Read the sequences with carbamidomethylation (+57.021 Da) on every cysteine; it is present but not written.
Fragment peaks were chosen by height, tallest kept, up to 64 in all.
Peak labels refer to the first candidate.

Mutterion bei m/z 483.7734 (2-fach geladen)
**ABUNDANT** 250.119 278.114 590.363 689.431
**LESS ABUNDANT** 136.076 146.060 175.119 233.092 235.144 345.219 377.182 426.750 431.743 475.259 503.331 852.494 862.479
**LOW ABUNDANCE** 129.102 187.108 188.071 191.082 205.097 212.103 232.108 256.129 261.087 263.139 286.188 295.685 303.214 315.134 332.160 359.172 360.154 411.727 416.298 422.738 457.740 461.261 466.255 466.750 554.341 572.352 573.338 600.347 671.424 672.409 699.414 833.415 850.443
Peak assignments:
- 175.12: y1 +R
- 303.21: y2 +K
- 416.30: y3 +L
- 503.33: y4 +S
- 590.36: y5 +S
- 295.69: y5(2+)
- 689.43: y6 +V
- 345.22: y6(2+)
- 852.49: y7 +Y
- 426.75: y7(2+)
- 278.11: b2 +NY
- 377.18: b3 +V
- 286.19: y2-NH3
- 572.35: y5-H2O
- 573.34: y5-NH3
- 671.42: y6-H2O
- 672.41: y6-NH3
- 261.09: b2-NH3
- 359.17: b3-H2O
- 360.15: b3-NH3
- 250.12: a2
- 475.26: prec-NH3(2+)
- 187.11: int(VS)
- 235.14: int(YV-CO)
- 263.14: int(YV)
- 136.08: Y immonium
Top hit: NYVSSLKR (confidence 99%)
Modifications: none; Precursor error: +2.9 ppm; Explained intensity: 84%; Cleavages seen: 7 of 7

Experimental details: The origin of the sample is Homo sapiens. Proteolytic enzyme: trypsin. Method used for fragmentation: HCD.